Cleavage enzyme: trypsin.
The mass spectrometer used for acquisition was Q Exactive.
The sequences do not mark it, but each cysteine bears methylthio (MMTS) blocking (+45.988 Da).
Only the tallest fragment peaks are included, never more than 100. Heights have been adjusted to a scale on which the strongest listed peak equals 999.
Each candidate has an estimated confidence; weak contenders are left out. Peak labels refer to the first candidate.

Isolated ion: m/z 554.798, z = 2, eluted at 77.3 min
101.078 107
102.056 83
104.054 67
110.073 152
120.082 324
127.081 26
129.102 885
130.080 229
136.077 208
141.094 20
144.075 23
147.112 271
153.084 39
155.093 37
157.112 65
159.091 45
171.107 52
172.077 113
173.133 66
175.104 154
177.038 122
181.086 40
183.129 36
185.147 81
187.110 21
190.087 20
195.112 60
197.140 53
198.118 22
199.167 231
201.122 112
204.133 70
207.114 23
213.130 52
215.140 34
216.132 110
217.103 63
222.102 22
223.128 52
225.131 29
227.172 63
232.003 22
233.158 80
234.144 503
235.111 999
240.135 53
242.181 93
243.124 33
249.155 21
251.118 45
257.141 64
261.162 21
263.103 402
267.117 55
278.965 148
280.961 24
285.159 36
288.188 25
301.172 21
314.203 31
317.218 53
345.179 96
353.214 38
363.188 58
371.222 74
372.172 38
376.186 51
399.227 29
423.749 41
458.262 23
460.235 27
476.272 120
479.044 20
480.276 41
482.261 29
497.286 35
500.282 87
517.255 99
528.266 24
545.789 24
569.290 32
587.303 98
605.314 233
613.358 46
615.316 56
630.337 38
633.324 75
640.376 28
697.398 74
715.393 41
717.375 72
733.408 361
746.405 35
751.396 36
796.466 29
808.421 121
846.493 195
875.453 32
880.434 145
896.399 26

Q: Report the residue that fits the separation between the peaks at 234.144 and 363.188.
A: The gap is 129.044, which matches glutamate (E), residue mass 129.043.

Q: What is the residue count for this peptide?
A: Length: 9 residues.

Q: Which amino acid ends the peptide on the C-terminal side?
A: K (lysine).

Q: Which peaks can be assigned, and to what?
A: 102.056 -> Imm-E | 120.082 -> Imm-F | 129.102 -> y1-H2O | 147.112 -> y1 | 216.132 -> y2-H2O | 234.144 -> y2 | 235.111 -> a2 | 261.162 -> FL internal | 263.103 -> b2 | 345.179 -> y3-H2O | 363.188 -> y3 | 376.186 -> b3 | 423.749 -> y7++ | 458.262 -> y4-H2O | 476.272 -> y4 | 497.286 -> y8++ | 545.789 -> p-H2O++ | 587.303 -> y5-H2O | 605.314 -> y5 | 615.316 -> b5-H2O | 633.324 -> b5 | 715.393 -> y6-H2O | 733.408 -> y6 | 746.405 -> b6 | 846.493 -> y7 | 875.453 -> b7

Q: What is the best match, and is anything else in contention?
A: DFLKELESK (prob. 99%)